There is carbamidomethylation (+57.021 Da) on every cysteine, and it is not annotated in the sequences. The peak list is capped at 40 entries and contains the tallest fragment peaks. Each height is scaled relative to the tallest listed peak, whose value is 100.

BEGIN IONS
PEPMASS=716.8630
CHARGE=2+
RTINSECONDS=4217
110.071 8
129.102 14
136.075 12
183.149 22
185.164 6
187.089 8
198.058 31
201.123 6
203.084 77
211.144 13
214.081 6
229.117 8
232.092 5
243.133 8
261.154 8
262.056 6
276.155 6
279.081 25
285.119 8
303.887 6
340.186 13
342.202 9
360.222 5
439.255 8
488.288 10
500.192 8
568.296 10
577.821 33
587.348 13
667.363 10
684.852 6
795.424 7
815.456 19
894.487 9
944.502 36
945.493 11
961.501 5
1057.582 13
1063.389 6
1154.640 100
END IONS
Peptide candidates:
1. MM[Oxidation]PIEVEVQVNK [0.70]
2. M[Oxidation]MPIEVEVQVNK [0.25]
Localization is not certain.
Neutral mass: 1431.711 Da
Fragment assignments (first sequence): [(129.10, "y_1-H2O"), (183.15, "int(PI-CO)"), (201.12, "int(EV-CO)"), (211.14, "int(PI)"), (229.12, "int(EV)"), (243.13, "int(IE)"), (261.15, "y_2"), (279.08, "b_2"), (340.19, "int(PIE)"), (342.20, "int(IEV)"), (360.22, "y_3"), (439.26, "int(PIEV)"), (568.30, "int(PIEVE)"), (577.82, "y_10++"), (587.35, "y_5"), (667.36, "int(PIEVEV)"), (815.46, "y_7"), (944.50, "y_8"), (1057.58, "y_9"), (1154.64, "y_10")]

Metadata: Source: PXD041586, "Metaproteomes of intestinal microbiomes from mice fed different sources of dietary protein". Experimental condition: strain: C57BL/6J; material: feces; treatment: 20% casein protein diet. The protease here was trypsin. These are HCD spectra acquired on Q Exactive HF.